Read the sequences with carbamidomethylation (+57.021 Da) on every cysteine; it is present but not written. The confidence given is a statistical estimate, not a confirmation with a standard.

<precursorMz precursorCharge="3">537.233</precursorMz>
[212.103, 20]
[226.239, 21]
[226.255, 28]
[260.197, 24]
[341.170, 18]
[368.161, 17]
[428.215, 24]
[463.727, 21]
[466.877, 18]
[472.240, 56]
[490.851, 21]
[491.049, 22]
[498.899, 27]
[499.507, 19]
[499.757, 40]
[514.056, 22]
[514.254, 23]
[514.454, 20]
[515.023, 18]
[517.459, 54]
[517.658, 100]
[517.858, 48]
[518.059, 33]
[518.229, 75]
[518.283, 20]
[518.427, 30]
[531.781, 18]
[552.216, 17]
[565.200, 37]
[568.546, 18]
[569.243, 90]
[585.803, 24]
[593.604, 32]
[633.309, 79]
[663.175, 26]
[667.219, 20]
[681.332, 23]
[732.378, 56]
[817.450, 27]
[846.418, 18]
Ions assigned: 260.20 -> y2; 463.73 -> y8-NH3++; 472.24 -> y8++; 518.28 -> y4; 569.24 -> b5-H3PO4; 633.31 -> y5; 667.22 -> b5; 732.38 -> y6; 846.42 -> y7
Candidates, best first:
1) DNRS[Phospho]NPNVDEELK | very strong
Monoisotopic mass: 1608.6781 Da | Matched intensity: 29% | Bonds covered: 6 of 12 | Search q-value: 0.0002 | Residues whose order the peaks leave open: D1-N5, L12-K13

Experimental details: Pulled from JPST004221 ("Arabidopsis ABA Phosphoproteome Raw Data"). Source species: Arabidopsis thaliana. Digestion: trypsin. Instrument: Q Exactive (fragmentation by HCD).